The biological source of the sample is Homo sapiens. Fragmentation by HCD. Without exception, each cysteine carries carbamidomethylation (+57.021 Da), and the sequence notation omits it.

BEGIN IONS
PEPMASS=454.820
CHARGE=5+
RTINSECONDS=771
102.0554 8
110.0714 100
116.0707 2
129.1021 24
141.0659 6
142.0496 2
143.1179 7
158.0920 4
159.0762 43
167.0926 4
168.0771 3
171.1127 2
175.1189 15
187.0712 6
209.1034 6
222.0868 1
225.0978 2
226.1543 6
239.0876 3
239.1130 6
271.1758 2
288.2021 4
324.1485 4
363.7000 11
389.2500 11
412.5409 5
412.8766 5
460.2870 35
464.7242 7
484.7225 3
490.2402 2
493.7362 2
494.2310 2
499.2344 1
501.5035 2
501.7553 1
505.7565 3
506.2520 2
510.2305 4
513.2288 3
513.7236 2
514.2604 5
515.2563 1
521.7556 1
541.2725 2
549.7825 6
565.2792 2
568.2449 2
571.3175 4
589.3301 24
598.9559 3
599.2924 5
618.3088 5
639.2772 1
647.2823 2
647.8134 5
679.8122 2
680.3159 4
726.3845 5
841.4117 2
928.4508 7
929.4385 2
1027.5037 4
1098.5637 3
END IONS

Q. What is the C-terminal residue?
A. Arginine [R].

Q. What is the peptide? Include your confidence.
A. DAPKTHM(ox)THHAVSDHEATLR, very high, 99%

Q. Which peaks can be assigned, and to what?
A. 102.0554 -> imm(E); 110.0714 -> imm(H); 143.1179 -> int AV-28; 158.0920 -> y1-17; 159.0762 -> a2; 171.1127 -> int AV; 175.1189 -> y1; 187.0712 -> b2; 209.1034 -> int HA; 226.1543 -> int PK; 239.1130 -> int TH; 271.1758 -> y2-17; 288.2021 -> y2; 363.7000 -> y6^2; 389.2500 -> y3; 412.5409 -> y11^3; 412.8766 -> y11^3 iso1; 460.2870 -> y4; 464.7242 -> y8^2; 514.2604 -> y9^2; 541.2725 -> y10-17^2; 549.7825 -> y10^2; 571.3175 -> y5-18; 589.3301 -> y5; 618.3088 -> y11^2; 726.3845 -> y6; 841.4117 -> y7; 928.4508 -> y8; 1027.5037 -> y9; 1098.5637 -> y10

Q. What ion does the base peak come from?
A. m/z 110.0714 represents imm(H), namely the immonium ion of histidine.